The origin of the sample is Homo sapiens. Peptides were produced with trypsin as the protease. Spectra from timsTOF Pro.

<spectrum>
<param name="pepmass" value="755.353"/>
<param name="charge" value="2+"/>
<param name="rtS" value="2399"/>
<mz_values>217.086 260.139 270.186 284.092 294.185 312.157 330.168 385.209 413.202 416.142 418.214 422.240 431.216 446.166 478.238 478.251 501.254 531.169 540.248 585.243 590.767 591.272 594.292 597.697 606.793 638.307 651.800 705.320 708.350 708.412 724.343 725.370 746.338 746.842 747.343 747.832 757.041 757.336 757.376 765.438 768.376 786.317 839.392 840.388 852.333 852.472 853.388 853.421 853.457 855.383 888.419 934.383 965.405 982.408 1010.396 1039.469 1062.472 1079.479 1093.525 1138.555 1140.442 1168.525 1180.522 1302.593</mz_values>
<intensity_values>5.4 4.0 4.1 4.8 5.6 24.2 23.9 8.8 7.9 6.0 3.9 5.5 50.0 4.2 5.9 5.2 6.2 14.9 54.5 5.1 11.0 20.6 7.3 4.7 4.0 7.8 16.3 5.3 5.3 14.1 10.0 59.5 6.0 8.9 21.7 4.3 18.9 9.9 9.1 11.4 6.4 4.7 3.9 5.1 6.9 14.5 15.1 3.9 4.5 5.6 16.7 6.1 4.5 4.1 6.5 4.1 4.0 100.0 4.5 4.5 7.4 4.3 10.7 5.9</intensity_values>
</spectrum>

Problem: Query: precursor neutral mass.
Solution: From (m/z − 1.00728) × 2 we get 1508.691 Da.

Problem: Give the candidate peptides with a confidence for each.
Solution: DTLTPEEC[Propionamide]QQFK
Assignment confidence: 99%

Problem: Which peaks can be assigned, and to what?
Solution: 294.185: y2; 422.240: y3; 724.343: y5; 853.388: y6; 1079.479: y8; 540.248: y8(2+); 1180.522: y9; 590.767: y9(2+); 217.086: b2; 330.168: b3; 431.216: b4; 965.405: y7-NH3; 1062.472: y8-NH3; 638.307: y10-H2O(2+); 312.157: b3-H2O; 413.202: b4-H2O; 746.338: precursor-H2O(2+); 746.842: precursor-NH3(2+)

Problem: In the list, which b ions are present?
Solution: b2, b3 and b4.